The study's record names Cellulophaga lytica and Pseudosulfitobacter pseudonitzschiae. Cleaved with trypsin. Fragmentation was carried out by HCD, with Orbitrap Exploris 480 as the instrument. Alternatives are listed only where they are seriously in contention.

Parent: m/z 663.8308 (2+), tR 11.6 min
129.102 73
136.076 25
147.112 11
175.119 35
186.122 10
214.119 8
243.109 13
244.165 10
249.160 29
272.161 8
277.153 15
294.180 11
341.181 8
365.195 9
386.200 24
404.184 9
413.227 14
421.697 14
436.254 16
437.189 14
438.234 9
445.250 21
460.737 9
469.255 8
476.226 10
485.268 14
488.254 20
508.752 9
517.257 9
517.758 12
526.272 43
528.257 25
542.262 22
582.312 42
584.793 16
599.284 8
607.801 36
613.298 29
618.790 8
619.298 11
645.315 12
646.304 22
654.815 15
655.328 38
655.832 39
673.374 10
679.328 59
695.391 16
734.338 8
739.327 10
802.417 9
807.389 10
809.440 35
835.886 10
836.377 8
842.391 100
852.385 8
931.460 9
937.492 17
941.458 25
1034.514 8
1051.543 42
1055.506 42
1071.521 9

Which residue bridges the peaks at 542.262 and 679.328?
For a gap of 137.066, the match is histidine (H), with residue mass 137.059.

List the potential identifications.
TGINVYHETHR 99%

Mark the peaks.
842.391: y6, 679.328: y5, 1055.506: y8, 655.832: p-17^2 iso1, 655.328: p-17^2, 175.119: y1, 613.298: y10^2, 941.458: y7, 136.076: imm(Y), 528.257: y8^2, 386.200: b4, 542.262: y4, 584.793: y9^2, 654.815: p-18^2, 413.227: y3, 421.697: y6^2, 485.268: b5, 244.165: a3, 186.122: NV-28 internal, 272.161: b3, 214.119: NV internal
Likely also present: LYNQNLHNGVR/2 at m/z 664.34, with 277.153: b2, 445.250: y4, 582.312: y5, 695.391: y6, 809.440: y7, 937.492: y8, 1051.543: y9